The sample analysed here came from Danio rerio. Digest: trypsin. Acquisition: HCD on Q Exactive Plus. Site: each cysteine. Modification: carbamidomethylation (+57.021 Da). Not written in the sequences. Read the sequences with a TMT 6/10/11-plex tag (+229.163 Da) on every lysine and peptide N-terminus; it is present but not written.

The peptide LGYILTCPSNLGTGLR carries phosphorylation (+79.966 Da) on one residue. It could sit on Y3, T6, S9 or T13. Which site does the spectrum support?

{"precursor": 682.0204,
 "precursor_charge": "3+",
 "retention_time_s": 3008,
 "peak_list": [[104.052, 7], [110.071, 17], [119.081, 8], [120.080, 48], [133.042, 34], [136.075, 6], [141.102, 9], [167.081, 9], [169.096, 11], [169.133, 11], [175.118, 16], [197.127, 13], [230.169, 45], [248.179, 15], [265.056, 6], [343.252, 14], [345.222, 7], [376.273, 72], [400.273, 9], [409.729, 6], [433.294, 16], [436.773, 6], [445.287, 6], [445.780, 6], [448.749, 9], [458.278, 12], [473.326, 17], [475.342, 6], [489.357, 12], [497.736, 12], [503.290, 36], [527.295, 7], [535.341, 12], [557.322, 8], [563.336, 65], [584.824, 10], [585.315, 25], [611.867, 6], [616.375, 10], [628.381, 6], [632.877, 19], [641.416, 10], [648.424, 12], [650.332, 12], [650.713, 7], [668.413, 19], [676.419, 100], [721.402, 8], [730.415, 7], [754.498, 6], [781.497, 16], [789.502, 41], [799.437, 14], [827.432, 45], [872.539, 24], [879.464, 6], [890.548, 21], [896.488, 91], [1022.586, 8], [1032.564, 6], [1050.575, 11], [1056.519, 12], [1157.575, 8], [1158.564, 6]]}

The evidence from y9++ at 497.736, b6 at 890.548 and b7 at 1050.575 fits S9 and not T6. Putting the modification on S9 matches y5 at 503.290, y6 at 616.375 and y7 at 730.415; putting it on T13 does not. The observation of b3 at 563.336, b4 at 676.419 and b5 at 789.502 is consistent with S9 and inconsistent with Y3. S9 is the modified position, so the peptide reads LGYILTCPS[Phospho]NLGTGLR.

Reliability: 99%
Ions assigned: 175.118: y1, 345.222: y3, 503.290: y5, 616.375: y6, 730.415: y7, 497.736: y9++, 343.252: b1, 400.273: b2, 563.336: b3, 676.419: b4, 789.502: b5, 890.548: b6, 1050.575: b7, 799.437: y8-H3PO4, 896.488: y9-H3PO4, 448.749: y9-H3PO4++, 1056.519: y10-H3PO4, 1157.575: y11-H3PO4, 872.539: b6-H2O, 1032.564: b7-H2O, 535.341: a3, 648.424: a4, 1022.586: a7, 265.056: int. PS[Phospho], 133.042: immonium C(cam), 136.075: immonium Y, 230.169: intact tag